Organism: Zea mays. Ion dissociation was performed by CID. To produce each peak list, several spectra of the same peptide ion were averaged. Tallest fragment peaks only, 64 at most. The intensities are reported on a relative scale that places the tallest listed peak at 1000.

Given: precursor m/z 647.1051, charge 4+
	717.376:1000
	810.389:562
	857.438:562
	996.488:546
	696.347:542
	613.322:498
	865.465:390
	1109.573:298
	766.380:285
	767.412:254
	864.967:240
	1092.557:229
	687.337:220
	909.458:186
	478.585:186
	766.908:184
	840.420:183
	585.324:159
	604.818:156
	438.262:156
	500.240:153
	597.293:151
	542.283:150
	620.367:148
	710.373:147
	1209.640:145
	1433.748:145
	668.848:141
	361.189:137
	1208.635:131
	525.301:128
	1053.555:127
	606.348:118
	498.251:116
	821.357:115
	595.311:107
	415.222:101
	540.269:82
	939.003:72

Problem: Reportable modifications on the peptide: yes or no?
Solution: No reportable modification.

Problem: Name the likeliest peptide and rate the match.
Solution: AVINSGAPFPVVPQVISVNPTHWR [near certain]

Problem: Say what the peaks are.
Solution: 361.189 y2, 498.251 y3, 696.347 y5, 810.389 y6, 909.458 y7, 996.488 y8, 1109.573 y9, 1208.635 y10, 604.818 y10²⁺, 668.848 y11²⁺, 1433.748 y12, 717.376 y12²⁺, 478.585 y12³⁺, 766.908 y13²⁺, 864.967 y15²⁺, 542.283 b6, 613.322 b7, 710.373 b8, 857.438 b9, 1053.555 b11, 595.311 b7-H2O, 840.420 b9-NH3, 585.324 a7, 438.262 int. PQVI, 525.301 int. PQVIS, 620.367 int. PVVPQV, 767.412 y13²⁺+i, 865.465 y15²⁺+i, 1209.640 y10+i